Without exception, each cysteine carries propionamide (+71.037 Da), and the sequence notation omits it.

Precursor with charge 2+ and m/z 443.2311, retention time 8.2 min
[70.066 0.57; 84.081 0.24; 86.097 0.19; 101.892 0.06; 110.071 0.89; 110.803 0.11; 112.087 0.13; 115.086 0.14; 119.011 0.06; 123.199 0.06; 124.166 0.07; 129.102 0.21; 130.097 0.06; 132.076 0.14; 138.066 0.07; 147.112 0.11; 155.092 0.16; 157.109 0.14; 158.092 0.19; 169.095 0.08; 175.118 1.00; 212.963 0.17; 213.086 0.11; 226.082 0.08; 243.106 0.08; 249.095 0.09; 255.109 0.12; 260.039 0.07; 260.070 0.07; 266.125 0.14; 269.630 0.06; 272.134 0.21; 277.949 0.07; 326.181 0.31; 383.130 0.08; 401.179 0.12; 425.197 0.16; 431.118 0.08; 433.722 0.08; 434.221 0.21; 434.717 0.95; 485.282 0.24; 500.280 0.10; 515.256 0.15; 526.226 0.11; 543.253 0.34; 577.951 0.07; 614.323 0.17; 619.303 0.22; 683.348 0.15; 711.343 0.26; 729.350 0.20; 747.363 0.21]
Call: RDEAAPAR (prob. 99%)
Mods: none | Elemental formula: C35H60N14O13 | Monoisotopic mass: 884.4464 Da | Explained intensity: 55% | Species: Bos taurus | Stretches of unproven order: P6-A7
Fragment ions:
mz,ion
175.118,y1+
434.717,precursor-NH3++
70.066,immonium P
543.253,b5+
326.181,y3-NH3+
711.343,b7+
485.282,y5+
272.134,b2+
434.221,precursor-H2O++
729.350,y7+
158.092,y1-NH3+
614.323,y6+
683.348,a7+
515.256,a5+
157.109,y1-H2O+
112.087,immonium R-NH3
401.179,b3+
255.109,b2-NH3+
526.226,b5-NH3+
169.095,int AP

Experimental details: The sample derives from Bos taurus. Recorded for this sample: strain: German Holstein; material: kidney cortex and medulla; medium: total mixed ration, 15% crude protein. The protease used was trypsin. Acquisition was done on Q Exactive HF.